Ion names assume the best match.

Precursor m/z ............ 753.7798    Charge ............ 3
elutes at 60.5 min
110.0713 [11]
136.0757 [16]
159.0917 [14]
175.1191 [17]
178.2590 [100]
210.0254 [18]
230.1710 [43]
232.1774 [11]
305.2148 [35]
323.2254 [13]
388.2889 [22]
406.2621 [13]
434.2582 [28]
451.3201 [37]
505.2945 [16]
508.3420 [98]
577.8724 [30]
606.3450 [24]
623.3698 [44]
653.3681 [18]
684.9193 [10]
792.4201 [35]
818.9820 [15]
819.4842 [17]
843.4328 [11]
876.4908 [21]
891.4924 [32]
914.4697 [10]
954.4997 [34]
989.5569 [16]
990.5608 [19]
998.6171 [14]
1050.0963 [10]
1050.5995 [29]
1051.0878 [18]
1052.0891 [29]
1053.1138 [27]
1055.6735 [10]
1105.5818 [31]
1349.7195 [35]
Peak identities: 451.3201 (y1), 508.3420 (y2), 623.3698 (y3), 1055.6735 (y4), 577.8724 (y5^2), 684.9193 (y7^2), 434.2582 (b1), 505.2945 (b2), 606.3450 (b3), 792.4201 (b4), 891.4924 (b5), 990.5608 (b6), 1105.5818 (b7), 818.9820 (b9^2), 876.4908 (b10^2), 406.2621 (a1), 159.0917 (imm W), 305.2148 (cleaved tag), 819.4842 (b9^2 M+1)
Leading candidate: (tmtpro)-EATWVVDVK(tmtpro)N(deam)GK(tmtpro)
Confidence: 0.99
Mods: a TMTpro tag on the N-terminus, a TMTpro tag on K9, deamidation on N10 and a TMTpro tag on K12; Molecular formula: C84[13C]21H170N18[15N]6O29; Mass error: +3.7 ppm; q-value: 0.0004; Source protein: Sterol carrier protein 2 (Scp2, P32020); Residues: 471-482; Taxon: Mus musculus; Measured neutral mass: 2258.318 Da; Residues whose order the peaks leave open: none

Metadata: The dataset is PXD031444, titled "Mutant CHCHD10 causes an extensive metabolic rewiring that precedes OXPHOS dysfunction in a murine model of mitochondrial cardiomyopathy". The specimen is from Mus musculus. Sample conditions: material: heart. The digestion used trypsin. Spectra from Orbitrap Fusion Lumos, fragmentation method HCD.